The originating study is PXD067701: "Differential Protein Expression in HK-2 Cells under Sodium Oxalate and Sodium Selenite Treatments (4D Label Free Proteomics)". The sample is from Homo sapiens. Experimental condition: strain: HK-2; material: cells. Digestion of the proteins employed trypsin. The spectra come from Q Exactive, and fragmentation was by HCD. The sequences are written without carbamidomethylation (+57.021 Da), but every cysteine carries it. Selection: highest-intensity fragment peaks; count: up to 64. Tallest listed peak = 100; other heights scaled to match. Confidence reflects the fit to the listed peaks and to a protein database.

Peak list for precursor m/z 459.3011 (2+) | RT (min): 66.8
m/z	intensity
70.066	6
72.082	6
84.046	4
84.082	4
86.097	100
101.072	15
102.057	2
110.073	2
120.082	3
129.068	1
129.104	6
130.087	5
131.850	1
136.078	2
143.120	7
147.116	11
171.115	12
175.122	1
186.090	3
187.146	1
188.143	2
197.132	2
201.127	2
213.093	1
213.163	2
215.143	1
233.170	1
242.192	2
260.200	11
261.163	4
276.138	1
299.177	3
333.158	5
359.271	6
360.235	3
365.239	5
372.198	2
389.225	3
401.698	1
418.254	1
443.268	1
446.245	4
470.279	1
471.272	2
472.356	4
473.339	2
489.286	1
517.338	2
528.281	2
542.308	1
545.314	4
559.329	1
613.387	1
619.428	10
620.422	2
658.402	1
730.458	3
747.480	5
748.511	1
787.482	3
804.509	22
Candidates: {"LGQFLVLK": "99%"}
Theoretical neutral mass: 916.5746 Da | Mass error: +14.2 ppm | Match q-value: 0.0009 | Species: Homo sapiens | Precursor neutral mass: 916.588 Da
Peak assignments: 147.116 -> y(1) +K; 260.200 -> y(2) +L; 359.271 -> y(3) +V; 472.356 -> y(4) +L; 619.428 -> y(5) +F; 747.480 -> y(6) +Q; 804.509 -> y(7) +G; 171.115 -> b(2) +LG; 299.177 -> b(3) +Q; 446.245 -> b(4) +F; 559.329 -> b(5) +L; 658.402 -> b(6) +V; 129.104 -> y(1)-H2O; 130.087 -> y(1)-NH3; 242.192 -> y(2)-H2O; 730.458 -> y(6)-NH3; 787.482 -> y(7)-NH3; 542.308 -> b(5)-NH3; 143.120 -> a(2); 418.254 -> a(4); 186.090 -> internal-GQ; 213.163 -> internal-LV; 233.170 -> internal-FL-CO; 261.163 -> internal-FL; 276.138 -> internal-QF; 333.158 -> internal-GQF; 360.235 -> internal-FLV; 389.225 -> internal-QFL; 72.082 -> imm V; 84.046 -> imm Q-NH3; 84.082 -> imm K-NH3; 86.097 -> imm L/I; 101.072 -> imm Q; 120.082 -> imm F